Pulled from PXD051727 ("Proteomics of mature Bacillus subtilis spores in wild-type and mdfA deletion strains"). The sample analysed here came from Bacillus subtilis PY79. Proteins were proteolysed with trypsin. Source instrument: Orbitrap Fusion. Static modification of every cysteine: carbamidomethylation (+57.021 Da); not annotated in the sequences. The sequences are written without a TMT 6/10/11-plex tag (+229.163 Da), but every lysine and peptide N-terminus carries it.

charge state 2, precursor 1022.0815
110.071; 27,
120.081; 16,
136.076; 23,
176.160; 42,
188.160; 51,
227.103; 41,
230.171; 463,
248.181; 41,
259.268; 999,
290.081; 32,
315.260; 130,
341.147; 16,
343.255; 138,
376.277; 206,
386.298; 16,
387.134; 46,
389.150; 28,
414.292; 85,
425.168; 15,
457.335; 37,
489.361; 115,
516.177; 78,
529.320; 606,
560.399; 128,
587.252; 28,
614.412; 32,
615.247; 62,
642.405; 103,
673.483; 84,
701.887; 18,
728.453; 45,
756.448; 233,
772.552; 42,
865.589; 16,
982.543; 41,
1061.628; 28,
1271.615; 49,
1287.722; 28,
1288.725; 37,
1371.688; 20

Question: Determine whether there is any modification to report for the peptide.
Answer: No modification to report.

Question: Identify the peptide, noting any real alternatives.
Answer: IADINPECEVIALK
Confidence: 99%

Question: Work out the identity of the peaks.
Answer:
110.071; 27 [?],
120.081; 16 [?],
136.076; 23 [?],
176.160; 42 [?],
188.160; 51 [?],
227.103; 41 [internal-PE],
230.171; 463 [cleaved tag],
248.181; 41 [?],
259.268; 999 [?],
290.081; 32 [internal-EC],
315.260; 130 [a1],
341.147; 16 [internal-NPE],
343.255; 138 [b1],
376.277; 206 [y1],
386.298; 16 [a2],
387.134; 46 [internal-PEC],
389.150; 28 [internal-CEV],
414.292; 85 [b2],
425.168; 15 [?],
457.335; 37 [?],
489.361; 115 [y2],
516.177; 78 [internal-PECE],
529.320; 606 [b3],
560.399; 128 [y3],
587.252; 28 [?],
614.412; 32 [a4],
615.247; 62 [internal-PECEV],
642.405; 103 [b4],
673.483; 84 [y4],
701.887; 18 [?],
728.453; 45 [a5],
756.448; 233 [b5],
772.552; 42 [y5],
865.589; 16 [?],
982.543; 41 [b7],
1061.628; 28 [y7],
1271.615; 49 [b9],
1287.722; 28 [y9],
1288.725; 37 [y9 iso1],
1371.688; 20 [?]

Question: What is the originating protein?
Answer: tRNA threonylcarbamoyladenosine dehydratase (tcdA, O32037), residues 85 to 98.

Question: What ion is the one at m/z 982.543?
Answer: m/z 982.543 represents b7, namely the first 7 residues (IADINPE), charge 1+.

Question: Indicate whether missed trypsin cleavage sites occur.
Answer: Missed cleavages: none.